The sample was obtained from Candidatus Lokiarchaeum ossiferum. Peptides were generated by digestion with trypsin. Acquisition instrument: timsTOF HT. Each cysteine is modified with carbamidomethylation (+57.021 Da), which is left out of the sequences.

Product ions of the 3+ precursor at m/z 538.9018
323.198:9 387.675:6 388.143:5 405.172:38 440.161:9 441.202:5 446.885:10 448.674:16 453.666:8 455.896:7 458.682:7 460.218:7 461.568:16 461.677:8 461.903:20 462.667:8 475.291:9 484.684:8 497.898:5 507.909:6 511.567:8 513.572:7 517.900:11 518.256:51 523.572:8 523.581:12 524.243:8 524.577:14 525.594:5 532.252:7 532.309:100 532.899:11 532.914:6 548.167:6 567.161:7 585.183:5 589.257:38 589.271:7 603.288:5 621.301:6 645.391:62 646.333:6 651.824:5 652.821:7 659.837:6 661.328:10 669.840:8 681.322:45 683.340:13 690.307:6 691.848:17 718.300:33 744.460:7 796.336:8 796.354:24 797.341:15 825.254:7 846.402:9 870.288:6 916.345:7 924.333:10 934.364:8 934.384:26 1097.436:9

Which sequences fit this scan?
{"DRTSEETDYIDDR": "99%"}

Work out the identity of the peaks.
y4 at 518.256 | y5 at 681.322 | y3 at 405.172 | b5 at 589.257 | b6 at 718.300 | b8 at 934.384 | y6 at 796.354 | p-H2O^3 at 532.899 | b9 at 1097.436 | b4 at 460.218 | b8-H2O^2 at 458.682 | a6 at 690.307 | y3-NH3 at 388.143